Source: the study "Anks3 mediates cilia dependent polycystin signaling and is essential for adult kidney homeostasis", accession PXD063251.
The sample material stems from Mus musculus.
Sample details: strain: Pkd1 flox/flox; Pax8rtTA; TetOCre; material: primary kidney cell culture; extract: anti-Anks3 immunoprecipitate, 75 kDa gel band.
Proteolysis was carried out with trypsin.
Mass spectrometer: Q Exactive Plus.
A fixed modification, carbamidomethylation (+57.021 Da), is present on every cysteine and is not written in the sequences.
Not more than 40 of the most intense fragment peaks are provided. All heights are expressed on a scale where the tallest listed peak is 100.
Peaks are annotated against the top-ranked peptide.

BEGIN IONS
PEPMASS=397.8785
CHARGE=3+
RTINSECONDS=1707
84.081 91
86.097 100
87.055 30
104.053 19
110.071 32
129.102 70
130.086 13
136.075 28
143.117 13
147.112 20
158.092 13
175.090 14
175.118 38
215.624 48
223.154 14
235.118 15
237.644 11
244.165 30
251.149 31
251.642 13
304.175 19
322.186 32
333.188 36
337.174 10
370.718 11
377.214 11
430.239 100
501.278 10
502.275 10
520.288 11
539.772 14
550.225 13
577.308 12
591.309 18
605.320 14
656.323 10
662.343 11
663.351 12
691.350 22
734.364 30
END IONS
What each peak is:
86.10,imm(L/I)
87.06,imm(N)
110.07,imm(H)
158.09,y1-NH3
175.12,y1
215.62,y4 2+
223.15,a2
251.15,b2
251.64,b5-H2O 2+
304.18,b3-H2O
322.19,b3
333.19,y3
337.17,b7-H2O 2+
430.24,y4
501.28,y5
502.28,b5-H2O
520.29,b5
577.31,b6
663.35,a7
691.35,b7
Call: HLAPTGNAPASR
Chance of being right: 99%
Runners-up: n/a
Precursor mass error: -1.6 ppm
Intensity explained: 57%
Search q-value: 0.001
Neutral mass: 1190.614 Da